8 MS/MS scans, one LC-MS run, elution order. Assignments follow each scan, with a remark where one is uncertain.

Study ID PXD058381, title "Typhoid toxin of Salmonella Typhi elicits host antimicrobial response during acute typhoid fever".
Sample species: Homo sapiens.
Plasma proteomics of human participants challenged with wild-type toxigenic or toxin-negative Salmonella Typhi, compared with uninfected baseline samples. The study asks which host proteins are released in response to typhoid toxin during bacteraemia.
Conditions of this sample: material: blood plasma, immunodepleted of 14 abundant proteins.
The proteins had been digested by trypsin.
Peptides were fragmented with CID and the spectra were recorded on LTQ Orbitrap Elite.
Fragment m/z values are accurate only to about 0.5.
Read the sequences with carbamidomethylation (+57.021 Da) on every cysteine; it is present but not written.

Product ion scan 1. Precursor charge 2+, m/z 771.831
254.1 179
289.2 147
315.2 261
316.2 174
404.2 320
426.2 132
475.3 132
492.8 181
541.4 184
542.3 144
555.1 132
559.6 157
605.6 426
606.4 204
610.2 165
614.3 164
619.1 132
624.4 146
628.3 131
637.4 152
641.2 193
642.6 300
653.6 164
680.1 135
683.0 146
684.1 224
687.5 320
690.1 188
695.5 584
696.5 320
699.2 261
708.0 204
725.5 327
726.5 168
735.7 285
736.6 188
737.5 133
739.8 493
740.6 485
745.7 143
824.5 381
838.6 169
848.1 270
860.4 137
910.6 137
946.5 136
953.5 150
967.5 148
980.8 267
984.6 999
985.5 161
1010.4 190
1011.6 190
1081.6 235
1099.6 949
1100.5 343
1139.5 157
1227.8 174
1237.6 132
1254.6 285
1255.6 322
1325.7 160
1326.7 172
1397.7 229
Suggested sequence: [Formyl]-TWQDCEYKDAAK
Certainty: 60%
Other possibilities: T[Formyl]WQDCEYKDAAK (prob. 15%)
Ions assigned for the leading candidate: 289.2 -> y3 | 404.2 -> y4 | 426.2 -> b3-H2O | 492.8 -> y8++ | 541.4 -> b4-H2O or y9-H2O++ | 614.3 -> y10++ | 695.5 -> y6 | 696.5 -> y6 M+1 | 824.5 -> y7 | 967.5 -> y8-NH3 | 984.6 -> y8 | 985.5 -> y8 M+1 | 1011.6 -> b7 | 1081.6 -> y9-H2O | 1099.6 -> y9 | 1100.5 -> y9 M+1 | 1139.5 -> b8 | 1227.8 -> y10 | 1237.6 -> b9-NH3 | 1254.6 -> b9 | 1325.7 -> b10

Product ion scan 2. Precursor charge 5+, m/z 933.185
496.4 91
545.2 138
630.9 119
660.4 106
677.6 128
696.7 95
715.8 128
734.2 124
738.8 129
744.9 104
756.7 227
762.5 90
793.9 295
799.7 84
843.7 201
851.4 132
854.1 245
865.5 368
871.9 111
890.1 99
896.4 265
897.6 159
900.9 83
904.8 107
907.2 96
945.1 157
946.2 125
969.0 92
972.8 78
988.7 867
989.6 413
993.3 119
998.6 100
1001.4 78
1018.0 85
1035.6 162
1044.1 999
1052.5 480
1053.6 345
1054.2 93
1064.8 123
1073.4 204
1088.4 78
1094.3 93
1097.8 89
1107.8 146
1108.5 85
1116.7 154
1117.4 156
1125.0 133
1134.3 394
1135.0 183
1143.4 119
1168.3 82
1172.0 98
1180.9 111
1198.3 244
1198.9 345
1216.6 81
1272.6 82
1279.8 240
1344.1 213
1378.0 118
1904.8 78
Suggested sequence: CTEGFN[Deamidated]VDKKCQCDELCSYYQSCCTDYTAECKPQVTR
Certainty: 45%
Other possibilities: CTEGFNVDKKCQCDELCSYYQSCCTDYTAECKPQVTR isolated at M+1 (prob. 15%); CTEGFNVDKKCQ[Deamidated]CDELCSYYQSCCTDYTAECKPQVTR (prob. 10%)
Ions assigned for the leading candidate: 799.7 -> b19+++ | 896.4 -> a8 or b21+++ | 945.1 -> y15++ | 972.8 -> b23-H2O+++ | 988.7 -> y16++ | 1052.5 -> b9 | 1053.6 -> b9 M+1 | 1073.4 -> b17++ | 1088.4 -> y9 | 1117.4 -> b18++ | 1125.0 -> y18-H2O++ | 1134.3 -> y18++ | 1198.9 -> b19++ | 1344.1 -> b21++

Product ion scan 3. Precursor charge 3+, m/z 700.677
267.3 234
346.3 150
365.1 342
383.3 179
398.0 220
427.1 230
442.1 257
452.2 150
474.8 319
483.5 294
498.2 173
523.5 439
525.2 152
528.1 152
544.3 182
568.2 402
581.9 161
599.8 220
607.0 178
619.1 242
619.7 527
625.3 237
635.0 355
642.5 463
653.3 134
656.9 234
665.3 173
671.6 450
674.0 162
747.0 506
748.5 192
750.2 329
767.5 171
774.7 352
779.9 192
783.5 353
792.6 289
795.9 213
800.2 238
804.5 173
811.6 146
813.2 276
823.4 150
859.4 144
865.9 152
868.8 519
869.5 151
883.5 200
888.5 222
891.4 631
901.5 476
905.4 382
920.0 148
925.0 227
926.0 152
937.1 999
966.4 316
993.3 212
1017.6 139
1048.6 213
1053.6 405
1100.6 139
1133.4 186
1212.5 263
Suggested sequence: NHLQLEGLFFTNGEHTS[Formyl]K
Certainty: 80%
Other possibilities: NHLQLEGLFFTNGEHT[Formyl]SK (prob. 5%)
Ions assigned for the leading candidate: 346.3 -> y3-NH3 | 365.1 -> b3 | 525.2 -> y9++ | 800.2 -> y7 | 804.5 -> y14++ | 868.8 -> y15++ | 869.5 -> b15++ | 883.5 -> y8-H2O | 888.5 -> b8-NH3 | 901.5 -> y8 | 905.4 -> b8 | 920.0 -> b16++ | 925.0 -> y16++ | 1048.6 -> y9

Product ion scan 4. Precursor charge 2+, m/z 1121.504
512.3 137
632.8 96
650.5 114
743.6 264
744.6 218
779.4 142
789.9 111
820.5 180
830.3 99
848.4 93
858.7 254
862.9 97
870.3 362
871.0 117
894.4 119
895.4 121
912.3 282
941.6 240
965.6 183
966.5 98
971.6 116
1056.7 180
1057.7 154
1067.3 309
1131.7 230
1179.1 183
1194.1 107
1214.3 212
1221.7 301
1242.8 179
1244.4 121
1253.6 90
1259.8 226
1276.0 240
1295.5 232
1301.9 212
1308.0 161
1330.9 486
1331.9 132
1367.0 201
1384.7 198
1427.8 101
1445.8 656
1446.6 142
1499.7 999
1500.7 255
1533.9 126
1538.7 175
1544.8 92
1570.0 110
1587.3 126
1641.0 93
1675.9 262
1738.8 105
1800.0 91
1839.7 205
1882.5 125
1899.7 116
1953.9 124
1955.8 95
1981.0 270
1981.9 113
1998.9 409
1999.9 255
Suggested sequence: [Formyl]-KCSYTEDAQCIDGTIEVPK
Certainty: 45%
Other possibilities: KCS[Formyl]YTEDAQCIDGTIEVPK (prob. 35%)
Ions assigned for the leading candidate: 650.5 -> b5-H2O | 743.6 -> y7 | 779.4 -> b6-H2O | 858.7 -> y8 | 894.4 -> b7-H2O | 895.4 -> b7-NH3 | 912.3 -> b7 | 965.6 -> b8-H2O | 971.6 -> y9 | 1131.7 -> y10 | 1253.6 -> b10-H2O | 1259.8 -> y11 | 1330.9 -> y12 | 1331.9 -> y12 M+1 | 1384.7 -> b11 | 1427.8 -> y13-H2O | 1445.8 -> y13 | 1446.6 -> y13 M+1 | 1499.7 -> b12 | 1500.7 -> b12 M+1 | 1538.7 -> b13-H2O | 1675.9 -> y15 | 1981.0 -> b17-H2O | 1981.9 -> b17-H2O M+1 | 1998.9 -> b17 | 1999.9 -> b17 M+1

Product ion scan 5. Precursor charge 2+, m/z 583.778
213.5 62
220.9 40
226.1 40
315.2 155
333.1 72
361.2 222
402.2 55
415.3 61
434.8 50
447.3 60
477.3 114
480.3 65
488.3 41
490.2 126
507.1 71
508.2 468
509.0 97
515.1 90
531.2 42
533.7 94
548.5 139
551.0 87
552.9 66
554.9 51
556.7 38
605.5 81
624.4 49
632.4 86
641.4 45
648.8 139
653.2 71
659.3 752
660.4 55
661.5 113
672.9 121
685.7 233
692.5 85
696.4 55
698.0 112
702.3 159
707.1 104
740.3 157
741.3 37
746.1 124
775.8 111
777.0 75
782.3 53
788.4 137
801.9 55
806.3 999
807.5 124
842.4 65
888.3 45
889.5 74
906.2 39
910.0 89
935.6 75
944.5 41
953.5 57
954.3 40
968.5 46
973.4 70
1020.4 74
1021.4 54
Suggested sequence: [Formyl]-QGFFPDSVNK
Certainty: 90%
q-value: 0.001
Ions assigned: 333.1 -> a3 | 361.2 -> b3 | 447.3 -> y4 | 477.3 -> y8++ | 480.3 -> a4 | 490.2 -> b4-H2O | 508.2 -> b4 | 509.0 -> b4 M+1 | 605.5 -> b5 | 641.4 -> y6-H2O | 659.3 -> y6 | 660.4 -> y6 M+1 | 702.3 -> b6-H2O | 788.4 -> y7-H2O | 806.3 -> y7 | 888.3 -> b8-H2O | 935.6 -> y8-H2O | 953.5 -> y8 | 1020.4 -> b9 | 1021.4 -> b9 M+1

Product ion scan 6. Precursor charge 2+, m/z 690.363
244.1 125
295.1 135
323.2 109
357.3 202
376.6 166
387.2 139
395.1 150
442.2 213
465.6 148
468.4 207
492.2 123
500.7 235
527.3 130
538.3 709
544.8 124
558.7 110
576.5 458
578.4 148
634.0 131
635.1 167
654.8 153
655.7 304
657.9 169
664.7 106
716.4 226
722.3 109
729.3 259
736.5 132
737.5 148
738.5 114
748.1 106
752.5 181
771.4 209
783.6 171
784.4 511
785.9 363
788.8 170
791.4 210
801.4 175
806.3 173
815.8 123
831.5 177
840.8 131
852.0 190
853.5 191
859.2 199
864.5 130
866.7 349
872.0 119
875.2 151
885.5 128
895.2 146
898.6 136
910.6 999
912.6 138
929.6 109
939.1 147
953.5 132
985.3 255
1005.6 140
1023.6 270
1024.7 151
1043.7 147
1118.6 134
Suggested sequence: LDQLGTTISFER
Certainty: 99%
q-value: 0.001
Ions assigned: 357.3 -> b3 | 442.2 -> a4 | 527.3 -> b5 | 538.3 -> y4 | 576.5 -> y10++ | 634.0 -> y11++ | 729.3 -> b7 | 752.5 -> y6 | 853.5 -> y7 | 910.6 -> y8 | 912.6 -> b9-NH3 | 929.6 -> b9 | 1005.6 -> y9-H2O | 1023.6 -> y9 | 1024.7 -> y9 M+1

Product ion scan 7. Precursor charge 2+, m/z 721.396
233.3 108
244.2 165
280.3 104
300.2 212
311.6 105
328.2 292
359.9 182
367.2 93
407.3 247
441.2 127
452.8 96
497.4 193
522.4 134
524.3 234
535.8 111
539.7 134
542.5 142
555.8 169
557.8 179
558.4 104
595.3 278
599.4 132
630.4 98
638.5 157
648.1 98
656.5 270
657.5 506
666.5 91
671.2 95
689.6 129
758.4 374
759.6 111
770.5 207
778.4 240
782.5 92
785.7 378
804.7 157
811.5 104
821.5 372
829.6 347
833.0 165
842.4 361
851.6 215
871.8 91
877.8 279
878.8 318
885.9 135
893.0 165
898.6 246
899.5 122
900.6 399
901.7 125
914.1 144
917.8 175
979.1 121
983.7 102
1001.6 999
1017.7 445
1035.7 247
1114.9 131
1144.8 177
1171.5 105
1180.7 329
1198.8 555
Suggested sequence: [Formyl]-WILTAAHTLYPK
Certainty: 70%
Other possibilities: [Formyl]-WILTAAHTIYPK (prob. 15%)
Ions assigned for the leading candidate: 244.2 -> y2 | 300.2 -> a2 | 328.2 -> b2 | 407.3 -> y3 | 441.2 -> b3 | 524.3 -> b4-H2O | 542.5 -> b4 | 656.5 -> a6 | 666.5 -> b6-H2O | 758.4 -> y6 | 759.6 -> y6 M+1 | 811.5 -> y7-H2O | 821.5 -> b7 | 829.6 -> y7 | 900.6 -> y8 | 901.7 -> y8 M+1 | 1001.6 -> y9 | 1017.7 -> b9-H2O | 1035.7 -> b9 | 1180.7 -> b10-H2O | 1198.8 -> b10

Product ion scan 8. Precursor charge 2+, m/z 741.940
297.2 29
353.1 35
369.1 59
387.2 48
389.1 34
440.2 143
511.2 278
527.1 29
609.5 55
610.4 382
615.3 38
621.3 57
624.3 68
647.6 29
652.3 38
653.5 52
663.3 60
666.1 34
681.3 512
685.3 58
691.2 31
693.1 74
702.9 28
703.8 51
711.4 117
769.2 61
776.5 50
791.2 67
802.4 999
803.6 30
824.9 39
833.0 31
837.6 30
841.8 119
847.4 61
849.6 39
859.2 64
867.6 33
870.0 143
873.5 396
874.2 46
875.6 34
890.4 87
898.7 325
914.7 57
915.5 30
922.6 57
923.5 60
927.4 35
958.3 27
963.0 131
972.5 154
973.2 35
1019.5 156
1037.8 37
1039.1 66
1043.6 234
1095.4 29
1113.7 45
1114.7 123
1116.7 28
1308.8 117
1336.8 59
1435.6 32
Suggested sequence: [Formyl]-NLIAAVAPGAFLGLK
Certainty: 90%
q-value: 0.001
Ions assigned: 369.1 -> b3 | 440.2 -> b4 | 511.2 -> b5 | 610.4 -> b6 | 653.5 -> a7 | 663.3 -> b7-H2O | 681.3 -> b7 | 802.4 -> y8 | 803.6 -> y8 M+1 | 873.5 -> y9 | 972.5 -> y10 | 1043.6 -> y11 | 1114.7 -> y12 | 1308.8 -> a14 | 1336.8 -> b14